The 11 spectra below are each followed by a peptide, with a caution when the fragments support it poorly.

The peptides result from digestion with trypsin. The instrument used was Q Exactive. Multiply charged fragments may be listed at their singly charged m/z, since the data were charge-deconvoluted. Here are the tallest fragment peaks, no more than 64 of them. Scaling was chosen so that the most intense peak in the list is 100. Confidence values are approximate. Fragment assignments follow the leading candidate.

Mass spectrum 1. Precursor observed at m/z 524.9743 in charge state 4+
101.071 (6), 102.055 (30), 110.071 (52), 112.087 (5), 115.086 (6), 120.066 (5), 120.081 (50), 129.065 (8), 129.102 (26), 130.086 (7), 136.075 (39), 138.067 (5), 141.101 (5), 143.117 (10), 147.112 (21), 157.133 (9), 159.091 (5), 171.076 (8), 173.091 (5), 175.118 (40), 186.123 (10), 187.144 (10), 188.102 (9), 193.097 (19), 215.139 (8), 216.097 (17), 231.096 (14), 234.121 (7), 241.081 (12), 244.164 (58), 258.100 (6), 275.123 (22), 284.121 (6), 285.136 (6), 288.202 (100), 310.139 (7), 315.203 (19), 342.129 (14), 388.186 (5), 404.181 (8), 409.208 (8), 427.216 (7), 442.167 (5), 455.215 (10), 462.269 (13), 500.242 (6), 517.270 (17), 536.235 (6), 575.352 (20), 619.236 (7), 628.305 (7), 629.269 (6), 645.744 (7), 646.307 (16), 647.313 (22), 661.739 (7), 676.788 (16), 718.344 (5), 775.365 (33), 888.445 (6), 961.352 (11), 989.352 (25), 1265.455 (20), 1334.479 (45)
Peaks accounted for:
288.20 y2+
110.07 imm H
120.08 imm F
1334.48 b11-H2O+
175.12 y1+
102.06 imm E
989.35 b8+
275.12 b2+
1265.46 b10+
216.10 int(NT)
517.27 y4+
646.31 y5+
961.35 a8+
188.10 int(NT-CO)
404.18 b3-H2O+
310.14 b5-H2O++
628.31 y5-H2O+
500.24 y4-NH3+
536.24 b4+
285.14 int(HF)
173.09 int(TA)
138.07 b2++
112.09 imm R-NH3
Interpretation: HHFNTANEFESVENDLR with a calcium ion in place of two protons (+37.947 Da) (unlocalised)
How sure: very likely, 90%

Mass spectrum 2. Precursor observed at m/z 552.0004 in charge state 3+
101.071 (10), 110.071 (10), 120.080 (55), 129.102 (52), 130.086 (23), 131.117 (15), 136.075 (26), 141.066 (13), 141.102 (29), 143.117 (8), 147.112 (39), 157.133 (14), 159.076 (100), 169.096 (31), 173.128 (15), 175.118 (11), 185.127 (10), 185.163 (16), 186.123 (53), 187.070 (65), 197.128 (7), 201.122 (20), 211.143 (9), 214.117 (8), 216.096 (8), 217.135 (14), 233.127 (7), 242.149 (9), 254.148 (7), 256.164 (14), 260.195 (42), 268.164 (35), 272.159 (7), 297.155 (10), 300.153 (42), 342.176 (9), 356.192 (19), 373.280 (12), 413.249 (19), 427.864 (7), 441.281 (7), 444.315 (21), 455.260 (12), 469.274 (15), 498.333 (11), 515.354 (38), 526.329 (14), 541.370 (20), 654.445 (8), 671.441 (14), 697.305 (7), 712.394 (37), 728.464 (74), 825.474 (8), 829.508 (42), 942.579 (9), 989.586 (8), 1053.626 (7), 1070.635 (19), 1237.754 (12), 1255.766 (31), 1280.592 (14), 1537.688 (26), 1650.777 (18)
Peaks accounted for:
159.08 a2+
728.46 y8+
187.07 b2+
129.10 y1-H2O+
829.51 y9+
300.15 b3+
260.20 y2+
147.11 y1+
515.35 y5+
712.39 b6+
1255.77 y12+
130.09 y1-NH3+
444.32 y4+
413.25 int(VK[Carbamidomethyl]Q)
671.44 y7+
256.16 int(AAL)
157.13 int(AI-CO)
526.33 int(IVK[Carbamidomethyl]Q)
1237.75 y12-H2O+
373.28 y3+
101.07 imm Q
185.13 int(AI)
242.15 int(QL)
216.10 int(TGG)
214.12 int(GGV)
825.47 b7+
1053.63 y11-NH3+
272.16 a3+
Interpretation: DAIVK[Carbamidomethyl]QLTGGVAALLK
How sure: likely, 75%

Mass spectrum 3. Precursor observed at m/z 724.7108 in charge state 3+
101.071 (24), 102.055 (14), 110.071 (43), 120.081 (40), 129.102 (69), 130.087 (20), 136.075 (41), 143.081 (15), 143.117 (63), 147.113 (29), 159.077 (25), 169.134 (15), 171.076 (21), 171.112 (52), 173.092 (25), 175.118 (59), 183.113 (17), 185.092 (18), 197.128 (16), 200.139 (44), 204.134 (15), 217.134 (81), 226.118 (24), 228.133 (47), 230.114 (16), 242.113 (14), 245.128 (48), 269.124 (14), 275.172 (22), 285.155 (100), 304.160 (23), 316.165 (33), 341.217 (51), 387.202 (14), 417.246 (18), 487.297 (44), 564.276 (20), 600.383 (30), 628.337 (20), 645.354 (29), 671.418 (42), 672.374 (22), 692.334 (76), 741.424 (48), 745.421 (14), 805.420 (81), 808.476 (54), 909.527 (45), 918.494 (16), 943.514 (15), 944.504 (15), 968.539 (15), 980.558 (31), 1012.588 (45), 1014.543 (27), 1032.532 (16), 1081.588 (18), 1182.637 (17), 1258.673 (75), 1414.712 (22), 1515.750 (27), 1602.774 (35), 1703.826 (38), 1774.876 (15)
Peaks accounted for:
285.16 b3+
143.12 a2+
175.12 y1+
808.48 y8+
171.11 b2+
341.22 int(LNL)
909.53 y9+
487.30 y5+
110.07 imm H
671.42 y7+
980.56 y10+
600.38 y6+
Interpretation: GLNLATSTAC[Carbamidomethyl]TTATHAIGLAAR picked at isotope +1
How sure: very likely, 90%

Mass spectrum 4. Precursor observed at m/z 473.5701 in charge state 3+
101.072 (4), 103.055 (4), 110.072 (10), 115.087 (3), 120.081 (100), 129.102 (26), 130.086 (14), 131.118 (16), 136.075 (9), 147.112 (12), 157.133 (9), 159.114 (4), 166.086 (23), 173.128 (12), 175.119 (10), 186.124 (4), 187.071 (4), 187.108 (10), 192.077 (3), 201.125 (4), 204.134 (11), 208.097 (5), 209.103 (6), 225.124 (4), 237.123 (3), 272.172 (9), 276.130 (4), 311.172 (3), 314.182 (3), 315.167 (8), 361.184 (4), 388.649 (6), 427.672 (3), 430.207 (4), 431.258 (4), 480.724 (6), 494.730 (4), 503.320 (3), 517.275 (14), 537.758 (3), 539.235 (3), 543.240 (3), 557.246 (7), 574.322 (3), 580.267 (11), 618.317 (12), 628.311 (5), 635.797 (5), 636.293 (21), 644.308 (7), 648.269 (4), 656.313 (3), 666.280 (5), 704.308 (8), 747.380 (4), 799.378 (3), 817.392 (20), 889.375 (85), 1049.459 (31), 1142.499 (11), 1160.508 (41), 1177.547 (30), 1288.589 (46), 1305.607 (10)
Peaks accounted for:
120.08 imm F
889.38 b7+
1288.59 y11-NH3+
1160.51 y10-NH3+
1177.55 y10+
129.10 y1-H2O+
130.09 y1-NH3+
173.13 int(SL-CO)
147.11 y1+
580.27 y10-H2O++
204.13 y2+
187.11 y2-NH3+
1305.61 y11+
315.17 y3-NH3+
644.31 y11-H2O++
666.28 y6-NH3+
101.07 imm Q
225.12 b2-NH3+
431.26 y4+
201.13 int(SL)
186.12 y2-H2O+
311.17 b3-H2O+
314.18 y3-H2O+
Interpretation: LQSLFFDVVQGK with a calcium ion in place of two protons (+37.947 Da); the site is not settled
How sure: very likely, 90%

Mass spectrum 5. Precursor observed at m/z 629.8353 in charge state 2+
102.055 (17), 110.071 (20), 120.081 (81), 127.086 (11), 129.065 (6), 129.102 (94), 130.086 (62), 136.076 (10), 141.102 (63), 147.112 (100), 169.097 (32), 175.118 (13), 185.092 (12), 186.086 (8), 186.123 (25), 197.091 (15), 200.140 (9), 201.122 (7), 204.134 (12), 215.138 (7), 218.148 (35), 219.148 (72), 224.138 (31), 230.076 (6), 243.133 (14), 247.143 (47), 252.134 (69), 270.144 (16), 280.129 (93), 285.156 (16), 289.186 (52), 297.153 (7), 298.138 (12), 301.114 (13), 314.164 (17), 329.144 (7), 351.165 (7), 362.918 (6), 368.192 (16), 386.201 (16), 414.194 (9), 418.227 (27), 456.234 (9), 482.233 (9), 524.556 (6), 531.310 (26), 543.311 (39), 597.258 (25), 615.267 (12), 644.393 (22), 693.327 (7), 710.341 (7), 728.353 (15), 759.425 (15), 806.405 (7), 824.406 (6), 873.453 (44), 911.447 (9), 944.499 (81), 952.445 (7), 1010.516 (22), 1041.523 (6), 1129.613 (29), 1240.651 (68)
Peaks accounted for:
147.11 y1+
129.10 y1-H2O+
944.50 y9+
130.09 y1-NH3+
289.19 y3+
218.15 y2+
1129.61 y10+
418.23 y4+
531.31 y5+
597.26 b5-H2O+
644.39 y6+
102.06 a1+
386.20 b3+
368.19 b3-H2O+
728.35 b6+
759.43 y7+
301.11 int(AND)
615.27 b5+
298.14 b2-NH3+
200.14 y2-H2O+
414.19 int(ANDI)
482.23 b4-H2O+
710.34 b6-H2O+
297.15 b2-H2O+
201.12 y2-NH3+
824.41 b7-NH3+
1041.52 b9+
Interpretation: EK[Carbamidomethyl]ANDILEAAK
How sure: likely, 75%

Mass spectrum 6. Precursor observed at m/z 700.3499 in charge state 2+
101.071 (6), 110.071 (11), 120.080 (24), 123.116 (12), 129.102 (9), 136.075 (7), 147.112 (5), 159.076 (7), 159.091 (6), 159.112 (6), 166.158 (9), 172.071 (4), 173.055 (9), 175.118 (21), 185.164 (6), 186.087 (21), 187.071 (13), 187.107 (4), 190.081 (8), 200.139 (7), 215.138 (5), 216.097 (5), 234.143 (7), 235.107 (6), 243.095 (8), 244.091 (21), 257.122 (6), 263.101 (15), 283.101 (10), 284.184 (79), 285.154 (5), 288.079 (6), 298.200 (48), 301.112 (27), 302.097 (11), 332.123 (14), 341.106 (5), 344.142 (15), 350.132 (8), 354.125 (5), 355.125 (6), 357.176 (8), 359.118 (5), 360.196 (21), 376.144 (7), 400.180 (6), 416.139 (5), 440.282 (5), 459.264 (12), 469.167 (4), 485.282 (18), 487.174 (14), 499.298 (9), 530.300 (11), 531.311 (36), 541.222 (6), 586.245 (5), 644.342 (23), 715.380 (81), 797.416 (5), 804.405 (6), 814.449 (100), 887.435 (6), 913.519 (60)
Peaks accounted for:
814.45 y8+
715.38 y7+
913.52 y9+
301.11 int(N[Deamidated]GQ)
644.34 y6+
360.20 y3+
175.12 y1+
186.09 int(GQ)
487.17 b5+
187.07 b2+
459.26 y4+
302.10 b3+
530.30 y5+
173.06 int(N[Deamidated]G)
159.08 a2+
400.18 int(N[Deamidated]GQV)
257.12 int(ANA)
288.08 int(DN[Deamidated]G)
101.07 imm Q
797.42 y8-NH3+
341.11 b4-H2O+
285.15 int(GQV)
586.25 b6+
359.12 b4+
416.14 int(DN[Deamidated]GQ)
469.17 b5-H2O+
Interpretation: ADN[Deamidated]GQVVANAVGQR
How sure: very likely, 90%

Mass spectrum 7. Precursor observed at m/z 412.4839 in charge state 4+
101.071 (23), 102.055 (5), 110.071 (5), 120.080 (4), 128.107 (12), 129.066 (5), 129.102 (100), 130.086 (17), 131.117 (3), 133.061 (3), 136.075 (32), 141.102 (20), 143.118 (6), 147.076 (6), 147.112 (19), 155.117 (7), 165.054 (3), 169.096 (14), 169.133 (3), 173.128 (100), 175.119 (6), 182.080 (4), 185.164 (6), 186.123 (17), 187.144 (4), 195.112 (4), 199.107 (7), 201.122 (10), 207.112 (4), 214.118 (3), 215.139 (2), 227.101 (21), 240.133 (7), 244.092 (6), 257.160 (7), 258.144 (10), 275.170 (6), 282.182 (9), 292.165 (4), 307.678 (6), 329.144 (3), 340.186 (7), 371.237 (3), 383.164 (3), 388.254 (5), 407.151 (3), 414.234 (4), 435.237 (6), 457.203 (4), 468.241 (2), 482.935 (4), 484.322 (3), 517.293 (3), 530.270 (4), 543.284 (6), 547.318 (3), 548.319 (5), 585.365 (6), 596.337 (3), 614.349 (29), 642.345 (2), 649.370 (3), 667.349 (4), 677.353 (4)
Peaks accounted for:
173.13 a2+
129.10 y1-H2O+
136.08 imm Y
614.35 y5+
101.07 imm Q
147.11 y1+
130.09 y1-NH3+
258.14 y2-NH3+
201.12 b2+
340.19 int(PEI)
257.16 y2-H2O+
307.68 y5++
275.17 y2+
102.06 imm E
388.25 y3+
482.94 y11+++
517.29 y4+
407.15 int(DQY)
596.34 y5-H2O+
468.24 int(PEIQ)
Interpretation: TVIKDQYK[Carbamidomethyl]PEIQK
How sure: toss-up, 40%
Alternatives: TVIK[Carbamidomethyl]DQYKPEIQK - long shot, 35%
Too few site-determining ions to place the modification firmly.

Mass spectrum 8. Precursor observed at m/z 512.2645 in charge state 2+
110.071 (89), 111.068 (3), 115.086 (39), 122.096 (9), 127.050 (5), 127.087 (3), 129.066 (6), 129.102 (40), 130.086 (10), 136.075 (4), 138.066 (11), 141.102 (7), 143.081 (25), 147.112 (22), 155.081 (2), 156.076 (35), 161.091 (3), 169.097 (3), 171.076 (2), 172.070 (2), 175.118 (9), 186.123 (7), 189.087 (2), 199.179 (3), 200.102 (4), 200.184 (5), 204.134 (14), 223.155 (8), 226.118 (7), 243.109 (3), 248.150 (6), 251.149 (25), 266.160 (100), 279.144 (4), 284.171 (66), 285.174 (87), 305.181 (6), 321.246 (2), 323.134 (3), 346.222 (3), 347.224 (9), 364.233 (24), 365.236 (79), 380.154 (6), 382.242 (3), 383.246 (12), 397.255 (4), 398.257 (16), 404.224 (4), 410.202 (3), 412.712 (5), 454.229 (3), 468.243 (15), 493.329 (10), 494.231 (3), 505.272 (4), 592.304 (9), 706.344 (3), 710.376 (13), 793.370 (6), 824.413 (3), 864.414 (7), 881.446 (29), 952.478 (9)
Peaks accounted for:
129.10 y1-H2O+
115.09 a2+
881.45 y8+
143.08 b2+
147.11 y1+
468.24 y4+
204.13 y2+
710.38 y6+
130.09 y1-NH3+
952.48 y9+
864.41 y8-NH3+
186.12 y2-H2O+
305.18 y3+
412.71 y7++
136.08 imm Y
200.10 b3+
243.11 int(AGN)
Interpretation: AAGNGK[Carbamidomethyl]YTGK
How sure: likely, 75%

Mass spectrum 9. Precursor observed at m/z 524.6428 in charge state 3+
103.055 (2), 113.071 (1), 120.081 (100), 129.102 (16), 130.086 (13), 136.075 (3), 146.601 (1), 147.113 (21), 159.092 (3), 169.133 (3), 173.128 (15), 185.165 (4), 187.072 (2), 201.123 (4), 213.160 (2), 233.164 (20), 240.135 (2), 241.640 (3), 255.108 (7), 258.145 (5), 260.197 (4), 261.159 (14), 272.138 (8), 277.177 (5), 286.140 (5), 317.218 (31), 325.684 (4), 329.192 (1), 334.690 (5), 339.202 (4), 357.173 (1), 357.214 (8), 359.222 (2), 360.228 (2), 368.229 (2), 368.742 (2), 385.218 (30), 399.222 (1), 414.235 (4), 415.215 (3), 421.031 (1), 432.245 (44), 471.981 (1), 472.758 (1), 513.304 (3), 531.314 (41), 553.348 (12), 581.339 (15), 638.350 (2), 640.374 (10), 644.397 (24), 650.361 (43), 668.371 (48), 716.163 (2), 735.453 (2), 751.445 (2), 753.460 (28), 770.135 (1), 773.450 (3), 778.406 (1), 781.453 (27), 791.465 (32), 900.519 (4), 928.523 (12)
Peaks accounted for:
120.08 imm F
668.37 b6+
432.25 y4+
650.36 b6-H2O+
531.31 y5+
791.47 y7+
317.22 y3+
385.22 b3+
753.46 a7+
781.45 b7+
644.40 y6+
147.11 y1+
233.16 int(IF-CO)
129.10 y1-H2O+
581.34 b5+
173.13 int(SI-CO)
261.16 int(IF)
130.09 y1-NH3+
928.52 b8+
553.35 a5+
640.37 a6+
272.14 b2+
255.11 b2-NH3+
334.69 b6++
286.14 int(N[Deamidated]GI)
414.24 y4-H2O+
325.68 b6-H2O++
260.20 y2+
185.17 int(LV-CO)
201.12 int(SI)
241.64 b4++
415.22 y4-NH3+
213.16 int(LV)
360.23 int(FLV)
Interpretation: DRIPVSIFLVN[Deamidated]GIK
How sure: near certain, 99%

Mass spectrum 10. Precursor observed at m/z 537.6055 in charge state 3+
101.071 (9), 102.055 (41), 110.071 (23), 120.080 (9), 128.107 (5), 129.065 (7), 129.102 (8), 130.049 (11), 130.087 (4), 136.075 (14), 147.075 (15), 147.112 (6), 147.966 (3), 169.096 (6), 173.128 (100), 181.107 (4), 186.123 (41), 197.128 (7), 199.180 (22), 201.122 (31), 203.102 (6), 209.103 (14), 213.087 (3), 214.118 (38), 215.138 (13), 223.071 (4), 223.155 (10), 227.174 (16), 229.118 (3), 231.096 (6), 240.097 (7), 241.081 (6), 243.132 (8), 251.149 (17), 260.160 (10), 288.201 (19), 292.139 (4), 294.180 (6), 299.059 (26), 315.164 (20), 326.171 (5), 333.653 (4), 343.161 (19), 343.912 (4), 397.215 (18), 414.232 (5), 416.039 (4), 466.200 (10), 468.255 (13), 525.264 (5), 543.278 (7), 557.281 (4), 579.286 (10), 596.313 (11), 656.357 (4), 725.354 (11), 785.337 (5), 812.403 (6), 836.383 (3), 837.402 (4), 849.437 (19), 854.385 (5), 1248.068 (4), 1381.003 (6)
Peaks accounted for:
173.13 a2+
102.06 imm E
201.12 b2+
110.07 imm H
315.16 b3+
343.16 int(NVE)
397.22 y3+
147.08 y1+
468.26 y4+
725.35 y6+
596.31 y5+
130.05 y1-NH3+
260.16 y2+
466.20 int(EQAH)
579.29 y5-NH3+
101.07 imm Q
243.13 y2-NH3+
543.28 b5+
129.07 y1-H2O+
525.26 b5-H2O+
414.23 b4+
854.39 y7+
656.36 b6+
836.38 y7-H2O+
Interpretation: TVNVELTEEQAHIQ
How sure: near certain, 99%

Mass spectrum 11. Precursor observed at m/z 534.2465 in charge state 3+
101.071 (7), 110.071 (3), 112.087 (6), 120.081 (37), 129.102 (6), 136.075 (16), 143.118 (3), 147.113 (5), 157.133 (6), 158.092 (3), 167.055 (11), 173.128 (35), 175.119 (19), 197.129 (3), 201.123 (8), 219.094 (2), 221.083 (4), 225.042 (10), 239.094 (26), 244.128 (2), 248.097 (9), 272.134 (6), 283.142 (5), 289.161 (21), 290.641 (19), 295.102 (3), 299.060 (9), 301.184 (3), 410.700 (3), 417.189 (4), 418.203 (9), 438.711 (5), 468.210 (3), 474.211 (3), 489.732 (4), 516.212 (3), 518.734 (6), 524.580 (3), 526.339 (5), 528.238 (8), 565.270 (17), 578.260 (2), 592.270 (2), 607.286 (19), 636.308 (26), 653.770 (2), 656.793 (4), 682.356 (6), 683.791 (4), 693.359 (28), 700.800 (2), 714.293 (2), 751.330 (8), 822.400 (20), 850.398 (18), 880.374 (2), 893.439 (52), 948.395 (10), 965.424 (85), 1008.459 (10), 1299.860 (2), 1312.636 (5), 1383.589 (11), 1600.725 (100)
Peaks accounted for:
1600.73 precursor+
965.42 b8+
120.08 imm F
173.13 a2+
636.31 y5+
289.16 y2+
822.40 a7+
175.12 y1+
850.40 b7+
565.27 y4+
1383.59 y11-NH3+
948.40 b8-NH3+
418.20 y3+
751.33 y6+
528.24 precursor-H2O+++
201.12 b2+
101.07 imm Q
112.09 imm R-NH3
272.13 y2-NH3+
283.14 y4++
301.18 a3+
158.09 y1-NH3+
516.21 y8++
700.80 y11++
Interpretation: SLQQIIEDAFENR with a calcium ion in place of two protons (+37.947 Da) (unlocalised)
How sure: very likely, 90%